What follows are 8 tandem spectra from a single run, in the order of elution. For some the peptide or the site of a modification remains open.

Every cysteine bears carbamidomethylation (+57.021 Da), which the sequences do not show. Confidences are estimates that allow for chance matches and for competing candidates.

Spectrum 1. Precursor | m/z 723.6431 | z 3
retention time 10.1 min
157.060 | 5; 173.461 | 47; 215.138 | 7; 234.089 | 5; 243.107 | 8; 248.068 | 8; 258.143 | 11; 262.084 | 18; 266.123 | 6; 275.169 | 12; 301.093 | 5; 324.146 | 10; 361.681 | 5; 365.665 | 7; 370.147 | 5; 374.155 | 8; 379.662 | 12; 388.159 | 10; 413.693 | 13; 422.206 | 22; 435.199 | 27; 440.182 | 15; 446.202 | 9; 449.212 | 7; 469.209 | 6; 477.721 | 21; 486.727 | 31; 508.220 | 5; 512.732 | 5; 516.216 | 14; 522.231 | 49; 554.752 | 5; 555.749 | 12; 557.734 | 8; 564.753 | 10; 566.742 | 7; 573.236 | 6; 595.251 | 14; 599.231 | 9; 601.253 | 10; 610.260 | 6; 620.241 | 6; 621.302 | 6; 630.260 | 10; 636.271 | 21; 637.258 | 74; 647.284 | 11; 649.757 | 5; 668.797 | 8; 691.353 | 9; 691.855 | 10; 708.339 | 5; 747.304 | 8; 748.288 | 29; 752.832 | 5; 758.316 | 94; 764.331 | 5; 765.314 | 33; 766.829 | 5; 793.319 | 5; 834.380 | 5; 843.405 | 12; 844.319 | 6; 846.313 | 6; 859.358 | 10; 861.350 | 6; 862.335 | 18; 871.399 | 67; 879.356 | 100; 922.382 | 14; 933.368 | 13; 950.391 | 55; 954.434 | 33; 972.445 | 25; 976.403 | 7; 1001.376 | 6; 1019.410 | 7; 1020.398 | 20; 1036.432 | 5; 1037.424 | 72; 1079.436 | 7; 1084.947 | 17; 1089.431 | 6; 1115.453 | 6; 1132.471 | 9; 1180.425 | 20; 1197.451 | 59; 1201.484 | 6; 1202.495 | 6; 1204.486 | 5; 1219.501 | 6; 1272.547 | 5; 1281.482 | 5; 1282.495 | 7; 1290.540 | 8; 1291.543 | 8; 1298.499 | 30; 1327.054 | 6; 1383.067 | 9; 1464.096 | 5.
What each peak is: 215.14 -> internal-IT, 234.09 -> internal-TC-28, 243.11 -> internal-NQ, 248.07 -> internal-CS, 258.14 -> y2-17, 262.08 -> internal-TC, 266.12 -> internal-HQ, 275.17 -> y2, 370.15 -> b3-18, 374.16 -> y6-18(2+), 379.66 -> b7(2+), 388.16 -> b3, 435.20 -> y3, 440.18 -> y7(2+), 477.72 -> b9-18(2+), 486.73 -> b9(2+), 516.22 -> b4, 522.23 -> y4, 557.73 -> b10-18(2+), 566.74 -> b10(2+), 573.24 -> b5, 599.23 -> y10(2+), 601.25 -> b11-18(2+), 610.26 -> b11(2+), 630.26 -> b6, 637.26 -> y5, 649.76 -> y11(2+), 747.30 -> y6-18, 748.29 -> y6-17, 758.32 -> b7, 765.31 -> y6, 766.83 -> b14(2+), 843.41 -> a8, 861.35 -> y7-18, 862.34 -> y7-17, 871.40 -> b8, 879.36 -> y7, 933.37 -> y8-17, 950.39 -> y8, 954.43 -> b9-18, 972.45 -> b9, 1019.41 -> y9-18, 1020.40 -> y9-17, 1037.42 -> y9, 1084.95 -> p(2+), 1115.45 -> b10-17, 1132.47 -> b10, 1180.43 -> y10-17, 1197.45 -> y10, 1219.50 -> b11, 1281.48 -> y11-17, 1282.50 -> y11-17 M+1, 1290.54 -> b12, 1291.54 -> b12 M+1, 1298.50 -> y11
Peptide: YSHQGGQITCSANQN(+0.98)SCQK
Confidence: 95%
Alternatives: YSHQGGQITCSANQ(+0.98)NSCQK 5%
The site of the modification is ambiguous.
Formula: C85H133N29O34S2 | Share of listed intensity explained: 75% | Measured neutral mass: 2167.907 Da

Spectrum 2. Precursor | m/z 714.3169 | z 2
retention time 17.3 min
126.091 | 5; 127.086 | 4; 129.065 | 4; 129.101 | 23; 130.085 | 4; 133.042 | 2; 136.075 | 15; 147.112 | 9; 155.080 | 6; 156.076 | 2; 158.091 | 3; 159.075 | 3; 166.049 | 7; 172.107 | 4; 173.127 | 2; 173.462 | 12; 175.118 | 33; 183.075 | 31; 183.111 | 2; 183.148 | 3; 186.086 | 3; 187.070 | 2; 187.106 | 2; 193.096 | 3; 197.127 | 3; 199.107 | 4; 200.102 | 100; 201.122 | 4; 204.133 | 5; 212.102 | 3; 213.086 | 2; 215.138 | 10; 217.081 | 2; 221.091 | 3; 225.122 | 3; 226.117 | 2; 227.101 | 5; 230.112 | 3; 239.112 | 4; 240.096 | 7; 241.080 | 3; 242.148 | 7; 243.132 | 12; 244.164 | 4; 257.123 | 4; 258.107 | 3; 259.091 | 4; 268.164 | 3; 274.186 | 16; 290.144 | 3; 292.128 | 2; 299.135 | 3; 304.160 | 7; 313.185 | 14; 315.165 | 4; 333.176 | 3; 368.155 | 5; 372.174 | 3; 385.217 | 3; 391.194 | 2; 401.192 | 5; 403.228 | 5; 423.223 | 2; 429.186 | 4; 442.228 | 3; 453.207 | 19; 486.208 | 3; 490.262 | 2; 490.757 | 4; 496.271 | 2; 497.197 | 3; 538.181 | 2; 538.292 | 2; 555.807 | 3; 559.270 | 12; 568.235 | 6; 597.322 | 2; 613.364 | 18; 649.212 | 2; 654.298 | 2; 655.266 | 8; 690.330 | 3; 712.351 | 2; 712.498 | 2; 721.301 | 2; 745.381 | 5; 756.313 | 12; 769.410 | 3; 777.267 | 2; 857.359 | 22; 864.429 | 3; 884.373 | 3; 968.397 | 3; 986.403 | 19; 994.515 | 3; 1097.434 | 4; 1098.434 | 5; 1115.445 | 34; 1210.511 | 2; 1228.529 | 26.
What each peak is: 136.08 -> immonium Y, 158.09 -> y1-17, 172.11 -> a2, 175.12 -> y1, 183.08 -> b2-17, 200.10 -> b2, 215.14 -> internal-IE-28, 225.12 -> internal-IE-18, 241.08 -> internal-EQ(+0.98)-18, 242.15 -> internal-QI, 243.13 -> internal-IE, 259.09 -> internal-EQ(+0.98), 290.14 -> y2, 313.19 -> b3, 372.17 -> internal-IEQ(+0.98), 429.19 -> y7(2+), 442.23 -> b4, 453.21 -> y3, 568.24 -> y4, 655.27 -> y5, 756.31 -> y6, 857.36 -> y7, 968.40 -> y8-18, 986.40 -> y8, 1097.43 -> y9-18, 1098.43 -> y9-18 M+1, 1115.45 -> y9, 1210.51 -> y10-18, 1228.53 -> y10
Peptide: AQIEQ(+0.98)TTSDYDR
Confidence: 99%
Formula: C58H90N16O26 | Share of listed intensity explained: 57% | Measured neutral mass: 1426.619 Da

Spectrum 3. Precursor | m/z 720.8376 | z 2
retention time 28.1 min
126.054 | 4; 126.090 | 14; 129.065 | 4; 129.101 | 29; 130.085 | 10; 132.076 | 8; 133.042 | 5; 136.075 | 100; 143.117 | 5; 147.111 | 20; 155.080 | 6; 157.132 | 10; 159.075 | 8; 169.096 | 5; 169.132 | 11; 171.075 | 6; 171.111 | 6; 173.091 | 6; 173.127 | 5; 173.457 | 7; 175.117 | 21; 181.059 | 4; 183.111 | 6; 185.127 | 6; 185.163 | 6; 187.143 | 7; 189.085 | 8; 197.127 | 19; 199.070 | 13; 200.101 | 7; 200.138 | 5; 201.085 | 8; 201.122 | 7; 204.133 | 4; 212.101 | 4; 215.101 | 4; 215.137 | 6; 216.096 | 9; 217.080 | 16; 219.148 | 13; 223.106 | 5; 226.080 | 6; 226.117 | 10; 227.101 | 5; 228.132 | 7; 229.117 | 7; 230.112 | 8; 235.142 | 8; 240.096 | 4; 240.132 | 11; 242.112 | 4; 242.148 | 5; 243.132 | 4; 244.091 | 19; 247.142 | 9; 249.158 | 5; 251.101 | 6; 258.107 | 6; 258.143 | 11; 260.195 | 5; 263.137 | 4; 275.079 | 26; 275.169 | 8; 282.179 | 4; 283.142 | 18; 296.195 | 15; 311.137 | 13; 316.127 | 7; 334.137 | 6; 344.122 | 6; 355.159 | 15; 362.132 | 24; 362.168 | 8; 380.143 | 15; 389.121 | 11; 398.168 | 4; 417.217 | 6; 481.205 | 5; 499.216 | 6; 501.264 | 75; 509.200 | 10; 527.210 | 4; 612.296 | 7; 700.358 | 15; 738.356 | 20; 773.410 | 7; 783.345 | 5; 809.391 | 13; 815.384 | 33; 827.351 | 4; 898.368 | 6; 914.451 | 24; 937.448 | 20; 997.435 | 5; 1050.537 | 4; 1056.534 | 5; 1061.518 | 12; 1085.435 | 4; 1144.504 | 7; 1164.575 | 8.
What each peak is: 129.10 -> y1-18, 130.09 -> y1-17, 136.08 -> immonium Y, 147.11 -> y1, 189.09 -> a2, 199.07 -> b2-18, 217.08 -> b2, 258.14 -> y2-17, 275.17 -> y2, 355.16 -> internal-QPQ(+0.98), 362.13 -> b3-18, 362.17 -> internal-FVD, 380.14 -> b3, 398.17 -> internal-SYF, 499.22 -> a4, 501.26 -> y4, 509.20 -> b4-18, 527.21 -> b4, 612.30 -> y5-17, 700.36 -> y6, 815.38 -> y7, 914.45 -> y8, 1061.52 -> y9
Peptide: ESYFVDAQPQ(+0.98)QK
Confidence: 90%
Alternatives: ESYFVDAQPQQ(+0.98)K 5%
The site of the modification is ambiguous.
Formula: C64H93N15O23 | Share of listed intensity explained: 43% | Measured neutral mass: 1439.661 Da

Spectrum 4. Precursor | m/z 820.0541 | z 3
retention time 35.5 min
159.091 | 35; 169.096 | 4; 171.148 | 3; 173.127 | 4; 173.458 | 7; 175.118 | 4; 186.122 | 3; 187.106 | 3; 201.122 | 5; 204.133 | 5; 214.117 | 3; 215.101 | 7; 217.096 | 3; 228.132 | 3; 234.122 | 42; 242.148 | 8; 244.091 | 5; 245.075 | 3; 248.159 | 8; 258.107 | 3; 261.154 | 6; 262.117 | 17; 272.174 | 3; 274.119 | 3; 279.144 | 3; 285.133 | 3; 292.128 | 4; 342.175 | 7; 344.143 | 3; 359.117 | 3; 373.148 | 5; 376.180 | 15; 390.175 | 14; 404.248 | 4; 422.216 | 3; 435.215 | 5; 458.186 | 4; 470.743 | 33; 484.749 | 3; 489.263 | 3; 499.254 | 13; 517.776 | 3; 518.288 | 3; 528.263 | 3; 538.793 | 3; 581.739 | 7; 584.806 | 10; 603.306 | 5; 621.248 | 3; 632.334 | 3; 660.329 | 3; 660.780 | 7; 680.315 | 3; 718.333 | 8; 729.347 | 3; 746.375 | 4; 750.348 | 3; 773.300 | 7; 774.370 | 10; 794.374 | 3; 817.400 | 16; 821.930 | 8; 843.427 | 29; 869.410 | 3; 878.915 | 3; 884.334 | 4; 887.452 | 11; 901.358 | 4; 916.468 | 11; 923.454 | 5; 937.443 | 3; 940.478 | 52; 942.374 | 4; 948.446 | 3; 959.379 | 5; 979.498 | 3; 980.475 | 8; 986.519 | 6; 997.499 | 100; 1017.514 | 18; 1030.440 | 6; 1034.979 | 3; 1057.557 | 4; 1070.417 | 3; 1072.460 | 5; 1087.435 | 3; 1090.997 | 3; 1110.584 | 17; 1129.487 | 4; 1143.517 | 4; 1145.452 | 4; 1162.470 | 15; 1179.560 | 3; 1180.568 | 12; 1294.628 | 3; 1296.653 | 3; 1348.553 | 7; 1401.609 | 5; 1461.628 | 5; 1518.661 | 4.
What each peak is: 159.09 -> immonium W, 173.13 -> internal-VT-28, 186.12 -> internal-GK, 201.12 -> internal-VT, 234.12 -> a2, 244.09 -> internal-QN(+0.98), 248.16 -> y2, 262.12 -> b2, 373.15 -> b3-17, 390.18 -> b3, 404.25 -> y4, 422.22 -> y8(2+), 470.74 -> y9(2+), 499.25 -> y10(2+), 518.29 -> y5, 581.74 -> b10(2+), 632.33 -> y6, 729.35 -> y7-17, 746.38 -> y7, 843.43 -> y8, 923.45 -> y9-17, 940.48 -> y9, 979.50 -> y10-18, 980.48 -> y10-17, 997.50 -> y10, 1034.98 -> y19(2+), 1110.58 -> y11, 1145.45 -> b10-17, 1162.47 -> b10, 1296.65 -> y12, 1348.55 -> b11, 1461.63 -> b12, 1518.66 -> b13
Peptide: NFQN(+0.98)GKDQNDWIGPPNNNGVTK
Confidence: 70%
Alternatives: NFQNGKDQN(+0.98)DWIGPPNNNGVTK 10%; NFQNGKDQ(+0.98)NDWIGPPNNNGVTK 10%
The site of the modification is ambiguous.
Measured neutral mass: 2457.140 Da

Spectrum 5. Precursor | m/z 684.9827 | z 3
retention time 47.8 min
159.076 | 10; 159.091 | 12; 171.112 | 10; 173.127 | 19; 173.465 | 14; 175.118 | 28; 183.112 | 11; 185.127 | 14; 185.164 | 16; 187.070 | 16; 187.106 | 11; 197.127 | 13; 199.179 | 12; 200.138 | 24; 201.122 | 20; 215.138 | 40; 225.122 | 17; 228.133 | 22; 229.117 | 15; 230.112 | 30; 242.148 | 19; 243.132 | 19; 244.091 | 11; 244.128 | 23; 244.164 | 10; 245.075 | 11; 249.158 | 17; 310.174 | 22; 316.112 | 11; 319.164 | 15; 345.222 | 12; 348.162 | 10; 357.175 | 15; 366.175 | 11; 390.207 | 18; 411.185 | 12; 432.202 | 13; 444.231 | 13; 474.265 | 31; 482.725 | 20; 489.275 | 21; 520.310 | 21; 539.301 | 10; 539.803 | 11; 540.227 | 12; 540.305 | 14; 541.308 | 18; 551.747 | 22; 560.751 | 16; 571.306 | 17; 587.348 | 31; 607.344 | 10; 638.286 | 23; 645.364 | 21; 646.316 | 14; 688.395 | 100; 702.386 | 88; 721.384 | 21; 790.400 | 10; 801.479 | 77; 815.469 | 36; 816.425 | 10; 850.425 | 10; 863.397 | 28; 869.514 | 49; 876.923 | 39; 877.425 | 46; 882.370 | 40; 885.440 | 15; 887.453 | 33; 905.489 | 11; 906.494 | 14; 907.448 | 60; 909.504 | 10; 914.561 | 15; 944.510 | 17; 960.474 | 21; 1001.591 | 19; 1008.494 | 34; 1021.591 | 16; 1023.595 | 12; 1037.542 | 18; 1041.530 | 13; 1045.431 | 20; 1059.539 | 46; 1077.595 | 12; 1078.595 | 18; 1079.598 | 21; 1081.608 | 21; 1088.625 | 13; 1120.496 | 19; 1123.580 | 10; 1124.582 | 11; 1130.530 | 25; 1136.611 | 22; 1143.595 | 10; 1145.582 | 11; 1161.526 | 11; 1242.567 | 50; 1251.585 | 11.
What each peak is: 159.09 -> immonium W, 201.12 -> a2, 229.12 -> b2, 310.17 -> y2, 348.16 -> b3-18, 366.18 -> b3, 520.31 -> y4, 607.34 -> y5, 721.38 -> y6, 850.43 -> y7, 882.37 -> b8, 907.45 -> y8, 1008.49 -> y9, 1045.43 -> b9
Peptide: DLHGSWEGYTGENSPLYK
Confidence: 90%
Formula: C92H129N23O31 | Share of listed intensity explained: 14% | Measured neutral mass: 2051.926 Da

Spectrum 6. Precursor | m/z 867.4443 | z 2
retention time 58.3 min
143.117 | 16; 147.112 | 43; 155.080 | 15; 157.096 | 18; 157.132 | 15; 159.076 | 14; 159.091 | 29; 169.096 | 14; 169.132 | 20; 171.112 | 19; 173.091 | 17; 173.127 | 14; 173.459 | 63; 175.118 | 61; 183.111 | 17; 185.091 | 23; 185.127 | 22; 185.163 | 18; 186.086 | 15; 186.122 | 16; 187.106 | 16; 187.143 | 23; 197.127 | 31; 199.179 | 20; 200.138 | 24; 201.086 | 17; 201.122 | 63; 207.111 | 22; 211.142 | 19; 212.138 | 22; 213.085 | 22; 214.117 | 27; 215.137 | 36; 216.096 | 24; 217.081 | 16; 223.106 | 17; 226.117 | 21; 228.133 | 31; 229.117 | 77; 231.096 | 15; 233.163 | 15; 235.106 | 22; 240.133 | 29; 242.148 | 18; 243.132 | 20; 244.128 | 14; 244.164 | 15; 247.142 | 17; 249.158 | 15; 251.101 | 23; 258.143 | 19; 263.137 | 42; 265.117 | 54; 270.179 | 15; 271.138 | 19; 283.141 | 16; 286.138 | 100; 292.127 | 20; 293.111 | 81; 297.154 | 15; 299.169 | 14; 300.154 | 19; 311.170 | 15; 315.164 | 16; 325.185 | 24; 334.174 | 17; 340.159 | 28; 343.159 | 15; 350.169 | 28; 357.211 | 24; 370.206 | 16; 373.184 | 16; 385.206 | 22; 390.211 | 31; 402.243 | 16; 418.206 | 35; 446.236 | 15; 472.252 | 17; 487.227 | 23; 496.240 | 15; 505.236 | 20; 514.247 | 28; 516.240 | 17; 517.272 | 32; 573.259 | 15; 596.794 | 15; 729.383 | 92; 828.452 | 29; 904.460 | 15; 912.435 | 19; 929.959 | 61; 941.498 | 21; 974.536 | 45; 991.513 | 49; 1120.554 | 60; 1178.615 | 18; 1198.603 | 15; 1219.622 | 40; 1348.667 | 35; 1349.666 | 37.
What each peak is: 175.12 -> y1, 201.12 -> a2, 229.12 -> b2, 258.14 -> a3, 270.18 -> internal-LGV, 286.14 -> b3, 300.15 -> internal-VEA, 357.21 -> a4, 385.21 -> b4, 496.24 -> b5-18, 514.25 -> b5, 516.24 -> y5-17, 729.38 -> y7, 828.45 -> y8, 991.51 -> y9, 1120.55 -> y10, 1219.62 -> y11, 1348.67 -> y12, 1349.67 -> y12 M+1
Peptide: DLGVEVEYVPVEAASR isolated at M+1
Confidence: 99%
Formula: C76H121N19O27 | Share of listed intensity explained: 30% | Measured neutral mass: 1732.874 Da (M+1 peak)

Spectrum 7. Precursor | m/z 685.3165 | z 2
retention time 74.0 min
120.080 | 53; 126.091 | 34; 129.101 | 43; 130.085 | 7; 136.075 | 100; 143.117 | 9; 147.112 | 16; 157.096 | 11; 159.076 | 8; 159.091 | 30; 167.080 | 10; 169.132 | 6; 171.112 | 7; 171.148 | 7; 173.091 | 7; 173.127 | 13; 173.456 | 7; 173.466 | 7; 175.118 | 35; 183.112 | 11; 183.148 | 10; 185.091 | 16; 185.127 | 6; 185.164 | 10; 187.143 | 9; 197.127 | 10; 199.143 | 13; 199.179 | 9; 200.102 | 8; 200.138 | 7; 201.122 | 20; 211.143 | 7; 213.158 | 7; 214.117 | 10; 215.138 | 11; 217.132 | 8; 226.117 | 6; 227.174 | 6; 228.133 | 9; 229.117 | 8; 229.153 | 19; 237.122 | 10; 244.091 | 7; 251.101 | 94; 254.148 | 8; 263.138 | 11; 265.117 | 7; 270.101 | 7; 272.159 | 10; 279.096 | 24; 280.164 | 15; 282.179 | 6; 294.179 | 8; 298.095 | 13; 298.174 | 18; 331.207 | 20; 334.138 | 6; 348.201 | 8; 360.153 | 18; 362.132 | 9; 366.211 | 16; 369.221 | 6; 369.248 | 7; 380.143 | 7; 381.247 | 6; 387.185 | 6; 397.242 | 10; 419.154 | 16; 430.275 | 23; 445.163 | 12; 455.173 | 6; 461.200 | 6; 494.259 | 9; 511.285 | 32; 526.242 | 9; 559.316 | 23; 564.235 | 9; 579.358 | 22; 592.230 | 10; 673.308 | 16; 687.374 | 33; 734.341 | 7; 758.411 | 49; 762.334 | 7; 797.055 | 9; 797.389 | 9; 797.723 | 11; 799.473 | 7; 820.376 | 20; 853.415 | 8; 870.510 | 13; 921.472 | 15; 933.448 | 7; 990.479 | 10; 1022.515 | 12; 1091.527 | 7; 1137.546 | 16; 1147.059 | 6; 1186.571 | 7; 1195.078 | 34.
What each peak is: 120.08 -> immonium F, 136.08 -> immonium Y, 211.14 -> y2-18, 229.15 -> y2, 251.10 -> a2, 254.15 -> internal-TGL-18, 272.16 -> internal-TGL, 279.10 -> b2, 348.20 -> y3-18, 362.13 -> b3-18, 366.21 -> y3, 380.14 -> b3, 419.15 -> b4-18, 445.16 -> internal-FCH, 455.17 -> internal-FFC, 526.24 -> y4, 592.23 -> internal-FFCH, 673.31 -> y5, 820.38 -> y6, 990.48 -> y8, 1091.53 -> y9
Peptide: DYTGLFFCHPL
Confidence: 99%
Formula: C65H88N14O17S | Share of listed intensity explained: 31% | Measured neutral mass: 1368.618 Da

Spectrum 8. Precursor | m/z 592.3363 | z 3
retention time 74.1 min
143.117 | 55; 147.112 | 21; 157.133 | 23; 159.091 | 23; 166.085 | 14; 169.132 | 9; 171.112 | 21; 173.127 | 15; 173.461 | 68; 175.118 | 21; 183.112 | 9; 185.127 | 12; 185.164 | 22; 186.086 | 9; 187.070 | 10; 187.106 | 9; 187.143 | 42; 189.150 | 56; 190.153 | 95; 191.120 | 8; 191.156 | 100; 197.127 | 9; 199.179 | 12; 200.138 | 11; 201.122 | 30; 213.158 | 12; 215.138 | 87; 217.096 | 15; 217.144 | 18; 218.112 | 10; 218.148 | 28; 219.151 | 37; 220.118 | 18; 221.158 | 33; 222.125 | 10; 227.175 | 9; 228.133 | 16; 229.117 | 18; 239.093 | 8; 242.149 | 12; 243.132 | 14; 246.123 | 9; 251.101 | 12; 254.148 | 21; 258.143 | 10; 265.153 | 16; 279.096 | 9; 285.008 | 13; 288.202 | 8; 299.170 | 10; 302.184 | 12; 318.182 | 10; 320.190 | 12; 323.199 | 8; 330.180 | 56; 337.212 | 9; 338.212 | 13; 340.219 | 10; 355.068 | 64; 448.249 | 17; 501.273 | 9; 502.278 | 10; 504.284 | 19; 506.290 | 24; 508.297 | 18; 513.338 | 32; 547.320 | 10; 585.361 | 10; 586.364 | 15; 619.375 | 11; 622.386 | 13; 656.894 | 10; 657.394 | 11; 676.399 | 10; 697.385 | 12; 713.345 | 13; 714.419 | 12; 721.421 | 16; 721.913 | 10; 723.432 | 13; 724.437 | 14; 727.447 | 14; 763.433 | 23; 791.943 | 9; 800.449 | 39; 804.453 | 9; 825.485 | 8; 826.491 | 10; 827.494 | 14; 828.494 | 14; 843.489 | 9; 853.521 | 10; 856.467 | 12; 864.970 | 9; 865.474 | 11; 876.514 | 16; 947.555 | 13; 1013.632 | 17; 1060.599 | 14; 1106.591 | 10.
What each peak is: 147.11 -> y1, 200.14 -> a2, 228.13 -> b2, 513.34 -> y5, 676.40 -> y6, 713.35 -> b6, 763.43 -> y7, 876.51 -> y8, 947.56 -> y9
Peptide: LNDLEQLALSYPGVIK isolated at M+2
Confidence: 85%
Formula: C81H133N19O25 | Share of listed intensity explained: 8% | Measured neutral mass: 1773.987 Da (M+2 peak)

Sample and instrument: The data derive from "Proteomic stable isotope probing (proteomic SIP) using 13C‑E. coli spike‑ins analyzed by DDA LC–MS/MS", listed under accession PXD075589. The sample: organism: mouse gut microbiome with Escherichia coli spike-in; material: feces peptides spiked with E. coli peptides; treatment: 13C-labeled E. coli peptide spike-in; dose: 50 atom% 13C. Peptides were produced with trypsin as the protease. The instrument was Orbitrap Fusion, and the fragmentation method was HCD.